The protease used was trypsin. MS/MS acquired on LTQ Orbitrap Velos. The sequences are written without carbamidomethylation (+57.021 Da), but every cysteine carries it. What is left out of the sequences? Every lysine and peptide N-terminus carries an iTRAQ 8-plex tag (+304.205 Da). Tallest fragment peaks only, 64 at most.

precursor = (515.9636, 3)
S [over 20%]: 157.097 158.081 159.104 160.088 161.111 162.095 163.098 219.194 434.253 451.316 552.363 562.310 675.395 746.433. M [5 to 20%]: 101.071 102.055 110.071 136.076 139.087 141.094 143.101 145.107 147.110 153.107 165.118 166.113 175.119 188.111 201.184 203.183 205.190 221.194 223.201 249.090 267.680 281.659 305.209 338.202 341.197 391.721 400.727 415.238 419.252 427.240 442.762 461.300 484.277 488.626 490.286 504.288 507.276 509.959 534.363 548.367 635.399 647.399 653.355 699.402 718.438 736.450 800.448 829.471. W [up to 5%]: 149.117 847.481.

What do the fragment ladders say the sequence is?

The precursor sits at m/z 515.9636 with charge 3+, so the neutral mass is 1544.869 Da.

Here is the y series, read from the C-terminus and starting from water plus a proton (19.018):
y1 451.316: +432.298 = K(+304.21)
y2 552.363: +101.047 = T
y3 699.402: +147.039 = M(+15.99)
y4 800.448: +101.046 = T
Mass difference, last y ion to MH+: 745.43 = a gap, not read here

b ions, from the N-terminus, starting at a proton (1.007):
b1 434.253: +433.246 = E with the terminal +304.21
b2 562.310: +128.057 = Q
b3 675.395: +113.085 = L/I
b4 746.433: +71.038 = A
b5 847.481: +101.048 = T
Taking water and the last b ion from MH+ leaves 680.38 = a gap, not read here

Calculated mass 1544.869 Da; matched peptide EQLATM[Oxidation]TK. The masses do not tell L from I, so that choice is not read from the ladders.

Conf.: 99%
Peak identities:
ion	m/z
imm Q	101.071
imm E	102.055
y2-H2O^2	267.680
intact tag	305.209
y3-H2O^2	341.197
y4-H2O^2	391.721
y4^2	400.727
y5-H2O^2	427.240
b1	434.253
y1	451.316
y6-NH3^2	484.277
prec-H2O^3	509.959
y2	552.363
b2	562.310
y3-CH4SO	635.399
a3	647.399
b3	675.395
y3	699.402
a4	718.438
y4-CH4SO	736.450
b4	746.433
y4	800.448
b5-H2O	829.471
b5	847.481